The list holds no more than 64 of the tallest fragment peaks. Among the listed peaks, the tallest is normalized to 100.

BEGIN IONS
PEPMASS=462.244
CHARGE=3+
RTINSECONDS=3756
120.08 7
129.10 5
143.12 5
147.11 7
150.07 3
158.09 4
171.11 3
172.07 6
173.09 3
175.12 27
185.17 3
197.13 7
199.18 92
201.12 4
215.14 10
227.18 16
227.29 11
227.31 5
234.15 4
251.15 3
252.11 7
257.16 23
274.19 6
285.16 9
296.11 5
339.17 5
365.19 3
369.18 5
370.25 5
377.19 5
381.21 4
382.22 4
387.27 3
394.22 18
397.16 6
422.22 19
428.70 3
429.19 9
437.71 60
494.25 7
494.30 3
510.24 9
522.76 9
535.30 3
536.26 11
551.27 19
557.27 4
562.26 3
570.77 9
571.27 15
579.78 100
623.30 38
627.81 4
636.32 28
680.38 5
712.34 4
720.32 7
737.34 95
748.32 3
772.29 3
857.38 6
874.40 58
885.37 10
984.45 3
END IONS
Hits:
1. LLGGGLHNSC[Methylthio]IVR, very strong
Modified residues: methylthio (MMTS) blocking on C10; Chemical formula: C58H101N19O16S2; Explained intensity: 80%; Source protein: T-complex protein 1 subunit theta (CCT8, Q94K05); Species: Arabidopsis thaliana; Observed mass: 1383.710 Da; Order not fixed by the main ion series: S9-C10
Peak annotations:
143.12 internal LG-CO
158.09 y1-NH3
171.11 internal LG
172.07 internal GGG
175.12 y1
199.18 a2
227.18 b2
251.15 internal LH
252.11 internal HN
257.16 y2-NH3
274.19 y2
285.16 internal LGGG
365.19 internal LHN
369.18 y6++
370.25 y3-NH3
387.27 y3
422.22 internal GLHN
428.70 y7-H2O++
429.19 y7-NH3++
437.71 y7++
494.25 y8++
522.76 y9++
551.27 y10++
570.77 y11-H2O++
571.27 y11-NH3++
579.78 y11++
623.30 y5
627.81 y12-NH3++
636.32 y12++
720.32 y6-NH3
737.34 y6
857.38 y7-NH3
874.40 y7

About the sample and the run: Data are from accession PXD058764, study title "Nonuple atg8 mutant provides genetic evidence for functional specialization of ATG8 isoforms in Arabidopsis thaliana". The sample comes from Arabidopsis thaliana. The sample: strain: Col-0; material: seedlings, 7-day-old; extract: streptavidin pull-down of biotinylated proteins, on-bead trypsin digest. Proteolysis was carried out with trypsin. Measured on Orbitrap Exploris 480 (HCD).